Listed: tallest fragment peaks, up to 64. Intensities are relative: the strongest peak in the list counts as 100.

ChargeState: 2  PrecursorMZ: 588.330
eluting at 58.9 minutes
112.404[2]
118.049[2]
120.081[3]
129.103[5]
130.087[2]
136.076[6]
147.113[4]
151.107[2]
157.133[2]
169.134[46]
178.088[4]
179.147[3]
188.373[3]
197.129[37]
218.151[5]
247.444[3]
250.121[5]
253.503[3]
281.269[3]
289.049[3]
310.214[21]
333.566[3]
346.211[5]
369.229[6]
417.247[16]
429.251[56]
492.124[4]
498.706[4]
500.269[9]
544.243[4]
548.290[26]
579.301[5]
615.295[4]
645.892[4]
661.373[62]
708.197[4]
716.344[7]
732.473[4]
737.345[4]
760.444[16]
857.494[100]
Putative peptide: [+42.0106]-YIPVLMAQAK
Conf.: confident, 99%
Mods: acetylation on the N-terminus; Molecular formula: C55H90N12O14S; Matched intensity: 81%; Bond coverage: 8 of 9
Fragment assignments: 129.103: y1-H2O, 130.087: y1-NH3, 136.076: imm. Y, 147.113: y1, 169.134: internal-PV-CO, 178.088: a1, 197.129: internal-PV, 218.151: y2, 310.214: internal-IPV, 346.211: y3, 417.247: y4, 429.251: y8++, 548.290: y5, 661.373: y6, 760.444: y7, 857.494: y8

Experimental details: The analysed material came from Homo sapiens. Proteins were cut into peptides with trypsin. The peptide ions were fragmented by HCD.